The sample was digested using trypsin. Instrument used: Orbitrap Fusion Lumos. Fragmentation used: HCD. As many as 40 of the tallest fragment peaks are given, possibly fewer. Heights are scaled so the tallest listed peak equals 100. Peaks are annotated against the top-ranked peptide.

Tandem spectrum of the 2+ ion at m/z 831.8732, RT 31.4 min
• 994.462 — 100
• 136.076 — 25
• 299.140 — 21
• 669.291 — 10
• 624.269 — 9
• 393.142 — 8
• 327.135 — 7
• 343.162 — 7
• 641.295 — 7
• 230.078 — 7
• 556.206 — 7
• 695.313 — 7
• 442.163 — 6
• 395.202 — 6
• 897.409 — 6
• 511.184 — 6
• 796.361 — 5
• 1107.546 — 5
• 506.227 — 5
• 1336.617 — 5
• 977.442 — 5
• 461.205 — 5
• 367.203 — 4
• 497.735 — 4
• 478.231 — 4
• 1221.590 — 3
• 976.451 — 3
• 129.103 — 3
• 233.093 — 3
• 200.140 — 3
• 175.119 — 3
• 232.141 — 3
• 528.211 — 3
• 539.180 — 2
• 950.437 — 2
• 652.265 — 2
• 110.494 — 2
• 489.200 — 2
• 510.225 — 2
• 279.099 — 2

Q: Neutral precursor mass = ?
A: Multiplying (m/z − 1.00728) by 2 gives a neutral mass of 1661.732 Da.

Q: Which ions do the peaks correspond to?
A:
  136.076 imm Y
  175.119 y1
  230.078 int DN
  232.141 y2
  279.099 int YD
  299.140 a2
  327.135 b2
  343.162 int DNL
  393.142 int YDN
  395.202 y3
  442.163 b3
  497.735 y9^2
  506.227 int YDNL
  528.211 a4
  539.180 b4-NH3
  556.206 b4
  641.295 a5
  652.265 b5-NH3
  669.291 b5
  695.313 y6
  796.361 y7
  897.409 y8
  950.437 b8-H2O
  976.451 y9-H2O
  977.442 y9-NH3
  994.462 y9
  1107.546 y10
  1221.590 y11
  1336.617 y12

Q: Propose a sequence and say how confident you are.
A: YYDNLPTTGNEYGR
P(correct): 0.99
Other candidates: none in contention

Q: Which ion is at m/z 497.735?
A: m/z 497.735 = y9^2; the last 9 residues (PTTGNEYGR), charge 2+.